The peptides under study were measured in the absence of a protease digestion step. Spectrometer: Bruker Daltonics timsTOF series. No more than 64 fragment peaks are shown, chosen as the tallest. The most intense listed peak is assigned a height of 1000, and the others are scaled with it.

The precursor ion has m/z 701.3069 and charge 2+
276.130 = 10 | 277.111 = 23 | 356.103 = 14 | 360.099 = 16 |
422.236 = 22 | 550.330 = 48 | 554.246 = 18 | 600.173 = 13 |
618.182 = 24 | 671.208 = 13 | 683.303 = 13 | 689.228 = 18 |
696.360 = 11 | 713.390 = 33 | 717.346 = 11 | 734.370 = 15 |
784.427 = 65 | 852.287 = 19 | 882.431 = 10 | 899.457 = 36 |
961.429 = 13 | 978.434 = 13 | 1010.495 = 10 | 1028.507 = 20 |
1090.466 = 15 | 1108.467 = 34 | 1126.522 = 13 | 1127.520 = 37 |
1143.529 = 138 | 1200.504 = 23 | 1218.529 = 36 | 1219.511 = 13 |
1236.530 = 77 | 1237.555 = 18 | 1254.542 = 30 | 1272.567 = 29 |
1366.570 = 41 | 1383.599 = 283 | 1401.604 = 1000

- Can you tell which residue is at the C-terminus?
  Phenylalanine (F)

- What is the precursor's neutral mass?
  1400.599 Da; that is (m/z − 1.00728) times 2.

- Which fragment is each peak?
  y3: 422.24
y4: 550.33
y5: 713.39
y6: 784.43
y7: 899.46
y8: 1028.51
y9: 1143.53
y10: 1272.57
b5: 618.18
b6: 689.23
b7: 852.29
b9: 1108.47
b10: 1236.53
y2-H2O: 276.13
y2-NH3: 277.11
y5-NH3: 696.36
y7-NH3: 882.43
y8-H2O: 1010.50
y9-NH3: 1126.52
y10-H2O: 1254.54
b3-H2O: 356.10
b5-H2O: 600.17
b6-H2O: 671.21
b9-H2O: 1090.47
b10-H2O: 1218.53
b10-NH3: 1219.51
parent: 1401.60
internal-DED: 360.10

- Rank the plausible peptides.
  1) EEDEDAYKKQF, probability 99%

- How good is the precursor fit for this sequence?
  The error is -7.4 ppm, given a calculated m/z of 701.3121.